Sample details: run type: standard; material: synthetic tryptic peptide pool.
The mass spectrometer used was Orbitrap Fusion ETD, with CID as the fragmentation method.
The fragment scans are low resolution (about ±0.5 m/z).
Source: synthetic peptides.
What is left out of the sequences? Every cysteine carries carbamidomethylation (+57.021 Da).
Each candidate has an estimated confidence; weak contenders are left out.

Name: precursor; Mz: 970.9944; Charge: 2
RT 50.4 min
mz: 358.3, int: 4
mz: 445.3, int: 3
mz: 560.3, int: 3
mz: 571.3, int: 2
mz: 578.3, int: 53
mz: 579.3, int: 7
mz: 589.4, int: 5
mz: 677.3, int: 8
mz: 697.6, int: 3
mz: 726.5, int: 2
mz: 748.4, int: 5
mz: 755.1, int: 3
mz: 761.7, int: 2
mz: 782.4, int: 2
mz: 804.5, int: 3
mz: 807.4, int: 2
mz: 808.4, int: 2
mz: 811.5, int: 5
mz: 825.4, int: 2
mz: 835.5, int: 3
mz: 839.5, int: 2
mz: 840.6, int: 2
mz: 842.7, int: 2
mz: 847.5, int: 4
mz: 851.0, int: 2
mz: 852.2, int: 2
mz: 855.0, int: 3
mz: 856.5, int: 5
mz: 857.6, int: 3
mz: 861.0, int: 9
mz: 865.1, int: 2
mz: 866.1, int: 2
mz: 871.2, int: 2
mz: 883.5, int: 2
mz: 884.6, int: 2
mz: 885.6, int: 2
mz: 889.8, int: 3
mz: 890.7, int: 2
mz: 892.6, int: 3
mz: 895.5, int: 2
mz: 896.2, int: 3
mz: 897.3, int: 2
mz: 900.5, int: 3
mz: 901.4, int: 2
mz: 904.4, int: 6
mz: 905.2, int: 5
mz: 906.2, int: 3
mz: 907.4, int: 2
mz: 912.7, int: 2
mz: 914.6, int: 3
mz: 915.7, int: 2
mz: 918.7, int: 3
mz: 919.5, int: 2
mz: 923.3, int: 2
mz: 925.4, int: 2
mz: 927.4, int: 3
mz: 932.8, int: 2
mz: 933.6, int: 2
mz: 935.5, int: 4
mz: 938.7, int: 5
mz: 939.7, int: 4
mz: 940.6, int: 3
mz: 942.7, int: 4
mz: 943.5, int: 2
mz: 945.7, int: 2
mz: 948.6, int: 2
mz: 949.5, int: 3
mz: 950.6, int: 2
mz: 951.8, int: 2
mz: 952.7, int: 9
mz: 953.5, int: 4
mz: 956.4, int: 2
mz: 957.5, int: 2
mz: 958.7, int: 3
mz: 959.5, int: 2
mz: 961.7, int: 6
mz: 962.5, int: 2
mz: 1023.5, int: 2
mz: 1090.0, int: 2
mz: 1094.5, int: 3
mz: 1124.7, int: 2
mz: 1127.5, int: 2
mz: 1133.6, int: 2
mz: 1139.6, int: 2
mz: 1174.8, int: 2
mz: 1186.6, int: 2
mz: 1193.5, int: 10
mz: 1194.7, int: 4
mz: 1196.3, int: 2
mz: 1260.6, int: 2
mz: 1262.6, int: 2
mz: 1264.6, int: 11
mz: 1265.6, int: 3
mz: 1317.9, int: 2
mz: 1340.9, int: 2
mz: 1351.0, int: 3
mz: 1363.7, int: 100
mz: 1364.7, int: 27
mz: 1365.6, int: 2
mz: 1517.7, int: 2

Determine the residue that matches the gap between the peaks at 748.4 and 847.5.
The separation is 99.1, consistent with valine (V) at residue mass 99.1.

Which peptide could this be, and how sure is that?
VIEEHFGPNAVAVPFLSD
Estimated confidence: 0.99

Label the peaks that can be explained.
1363.7 (b13); 578.3 (y5); 1364.7 (b13 isotope); 1264.6 (b12); 1193.5 (b11); 861.0 (b16²⁺); 677.3 (y6); 579.3 (y5 isotope); 748.4 (y7); 1194.7 (b11 isotope); 847.5 (y8); 1265.6 (b12 isotope); 1094.5 (b10); 900.5 (y9-H2O); 560.3 (y5-H2O); 1023.5 (b9)

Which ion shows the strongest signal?
The ion observed at m/z 1363.7 is b13. It represents the first 13 residues (VIEEHFGPNAVAV), charge 1+.

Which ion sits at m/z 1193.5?
The signal at m/z 1193.5 corresponds to b11, namely the first 11 residues (VIEEHFGPNAV), charge 1+.